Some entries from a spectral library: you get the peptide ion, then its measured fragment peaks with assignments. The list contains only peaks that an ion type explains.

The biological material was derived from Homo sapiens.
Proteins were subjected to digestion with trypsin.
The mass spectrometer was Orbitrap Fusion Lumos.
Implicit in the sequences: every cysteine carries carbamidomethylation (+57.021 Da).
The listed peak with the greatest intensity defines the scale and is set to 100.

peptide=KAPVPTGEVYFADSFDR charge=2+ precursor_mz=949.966
- 169.096	9 = internal AP
- 169.133	28 = internal PV-CO
- 171.112	7 = internal PT-CO
- 175.118	24 = y(1)
- 197.128	14 = internal PV
- 199.108	5 = internal PT
- 200.139	5 = b(2)
- 268.164	6 = internal APV
- 288.118	3 = internal TGE
- 368.266	15 = a(4)
- 379.235	6 = b(4)-NH3
- 385.172	13 = internal PTGE
- 396.262	8 = b(4)
- 484.241	7 = internal PTGEV
- 524.246	31 = y(4)
- 639.277	7 = y(5)
- 710.308	7 = y(6)
- 752.343	27 = y(13)^2+
- 857.379	16 = y(7)
- 941.464	5 = p-NH3^2+
- 1020.444	31 = y(8)
- 1119.513	14 = y(9)
- 1305.575	21 = y(11)
- 1406.620	12 = y(12)
- 1485.670	6 = y(13)-H2O
- 1486.640	6 = y(13)-NH3
- 1503.677	100 = y(13)
- 1602.722	4 = y(14)
- 1699.802	8 = y(15)
Match confidence: 0.99

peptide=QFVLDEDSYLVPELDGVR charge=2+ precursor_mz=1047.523
- 175.119	11 = y(1)
- 276.135	26 = b(2)
- 331.210	26 = y(3)
- 358.175	16 = b(3)-NH3
- 375.202	24 = b(3)
- 785.416	100 = y(7)
- 884.487	29 = y(8)
- 997.566	16 = y(9)
- 1247.660	21 = y(11)
- 1606.759	17 = y(14)
- 1719.845	20 = y(15)
Match confidence: 0.99

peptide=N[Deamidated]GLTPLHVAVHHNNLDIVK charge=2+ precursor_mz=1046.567
- 246.181	21 = y(2)
- 258.147	9 = a(3)
- 348.204	17 = internal PLH
- 359.193	15 = a(4)
- 359.267	15 = y(3)
- 369.178	15 = b(4)-H2O
- 387.189	29 = b(4)
- 447.271	20 = internal PLHV
- 466.228	12 = b(5)-H2O
- 474.293	24 = y(4)
- 484.240	12 = b(5)
- 701.416	18 = y(6)
- 716.365	10 = b(7)-H2O
- 734.384	42 = b(7)
- 748.417	17 = y(13)^2+
- 753.398	12 = b(14)^2+
- 809.928	17 = b(15)^2+
- 810.427	20 = b(15)^2+ M+1
- 815.459	28 = y(7)
- 833.453	39 = b(8)
- 853.479	73 = y(15)^2+
- 858.935	25 = b(16)-NH3^2+
- 867.443	72 = b(16)^2+
- 867.943	100 = b(16)^2+ M+1
- 904.007	11 = y(16)^2+
- 904.493	41 = b(9)
- 915.479	24 = b(17)-NH3^2+
- 923.980	55 = b(17)^2+
- 952.523	33 = y(8)
- 973.516	33 = b(18)^2+
- 989.058	33 = y(18)^2+
- 1003.559	41 = b(10)
- 1037.559	28 = p-H2O^2+
- 1038.058	55 = p-NH3^2+
- 1089.580	39 = y(9)
- 1140.610	27 = b(11)
- 1188.644	31 = y(10)
- 1259.686	80 = y(11)
- 1358.760	47 = y(12)
- 1495.813	19 = y(13)
- 1496.826	30 = y(13) M+1
- 1618.829	13 = b(15)
- 1705.964	27 = y(15)
Match confidence: 0.99

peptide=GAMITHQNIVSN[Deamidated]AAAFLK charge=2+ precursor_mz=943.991
- 260.106	64 = b(3)
- 260.196	63 = y(2)
- 367.174	38 = internal THQ
- 407.265	89 = y(3)
- 478.301	58 = y(4)
- 493.247	37 = internal HQNI
- 549.345	46 = y(5)
- 583.299	42 = a(6)
- 593.286	45 = b(6)-H2O
- 611.299	56 = b(6)
- 620.373	100 = y(6)
- 707.379	39 = y(13)^2+
- 735.395	64 = y(7)
- 739.356	71 = b(7)
- 822.433	84 = y(8)
- 853.398	55 = b(8)
- 921.501	60 = y(9)
- 966.483	90 = b(9)
- 1065.547	92 = b(10)
- 1148.625	47 = y(11)
- 1152.597	37 = b(11)
- 1259.680	47 = y(12)-NH3
- 1627.780	41 = b(16)
Match confidence: 0.98

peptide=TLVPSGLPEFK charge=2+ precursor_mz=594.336
- 120.080	22 = imm(F)
- 129.102	7 = y(1)-H2O
- 147.112	5 = y(1)
- 187.143	69 = a(2)
- 197.128	8 = b(2)-H2O
- 215.138	94 = b(2)
- 242.111	4 = internal PSG
- 277.153	4 = y(2)-NH3
- 294.181	10 = y(2)
- 296.196	7 = b(3)-H2O
- 314.208	11 = b(3)
- 355.198	6 = internal PSGL
- 437.737	31 = y(8)^2+
- 487.269	5 = y(9)^2+
- 520.275	45 = y(4)
- 690.390	6 = y(6)
- 777.418	17 = y(7)
- 856.469	4 = y(8)-H2O
- 874.465	100 = y(8)
- 973.524	12 = y(9)
Match confidence: 0.99